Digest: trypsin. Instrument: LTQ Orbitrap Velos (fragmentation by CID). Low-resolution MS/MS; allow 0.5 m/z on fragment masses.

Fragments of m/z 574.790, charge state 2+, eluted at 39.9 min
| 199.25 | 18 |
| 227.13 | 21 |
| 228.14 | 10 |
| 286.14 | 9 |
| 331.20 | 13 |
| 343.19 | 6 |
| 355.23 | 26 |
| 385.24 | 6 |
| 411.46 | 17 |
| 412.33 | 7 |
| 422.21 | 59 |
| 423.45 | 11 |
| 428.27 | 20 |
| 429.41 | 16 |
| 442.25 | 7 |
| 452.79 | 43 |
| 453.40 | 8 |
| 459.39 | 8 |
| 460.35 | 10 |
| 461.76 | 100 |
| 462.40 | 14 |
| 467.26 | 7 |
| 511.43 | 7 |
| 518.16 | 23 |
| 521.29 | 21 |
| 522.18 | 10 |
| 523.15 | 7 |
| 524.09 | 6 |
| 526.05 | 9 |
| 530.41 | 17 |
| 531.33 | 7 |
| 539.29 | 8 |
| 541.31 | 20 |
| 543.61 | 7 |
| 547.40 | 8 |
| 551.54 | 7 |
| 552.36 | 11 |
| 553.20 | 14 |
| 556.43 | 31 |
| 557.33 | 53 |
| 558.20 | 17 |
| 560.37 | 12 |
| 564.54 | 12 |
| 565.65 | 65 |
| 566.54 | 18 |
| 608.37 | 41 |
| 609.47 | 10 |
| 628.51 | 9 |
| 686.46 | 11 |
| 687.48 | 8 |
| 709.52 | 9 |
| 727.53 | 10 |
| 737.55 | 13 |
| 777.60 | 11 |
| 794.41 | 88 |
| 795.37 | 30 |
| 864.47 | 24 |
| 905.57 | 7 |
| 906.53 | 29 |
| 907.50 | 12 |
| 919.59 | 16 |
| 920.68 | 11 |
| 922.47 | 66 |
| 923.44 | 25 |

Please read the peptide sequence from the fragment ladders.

Precursor record: m/z 574.790 | charge 2+ | neutral mass 1147.565 Da.

Take water plus a proton (19.018) as the start and read the y series from the C-terminus:
y 422.21: +403.19 = residues left unassigned
y 521.29: +99.08 = V
y 608.37: +87.08 = S
y 794.41: +186.04 = a gap (could be W, or A + D, or E + G, or S + V, in either order)
y 922.47: +128.06 = K/Q
The gap from the last y ion to the whole peptide (MH+) is 226.10, which corresponds to a gap (could be E + P, or L/I + L/I, in either order)

We read the b series from the N-terminus, starting from a proton (1.007):
b2 227.13: +226.12 = a gap (could be E + P, or L/I + L/I, in either order)
b3 355.23: +128.10 = K/Q
b4 412.33: +57.10 = G
b5 541.31: +128.98 = E
b 727.53: +186.22 = a gap (could be W, or A + D, or E + G, or S + V, in either order)
(MH+ - H2O) less the final b ion: 403.03 = residues left unassigned

These singly charged ions give only part of the sequence: (226.12 Da)(K/Q)GESV(403.19 Da).

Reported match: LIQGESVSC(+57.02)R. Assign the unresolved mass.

The gap of 226.12 is LI, calculated 226.168.
The gap of 403.19 is SC(+57.02)R, calculated 403.164.
The peptide's calculated mass is 1147.566 Da.

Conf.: 99%
What each peak is: a2 199.25; b2 227.13; b3 355.23; b4 412.33; y3 422.21; y8++ 461.76; y4 521.29; y4 isotope 522.18; b5 541.31; precursor-H2O++ 565.65; y5 608.37; y5 isotope 609.47; b7 727.53; y7 794.41; y7 isotope 795.37; y8 922.47; y8 isotope 923.44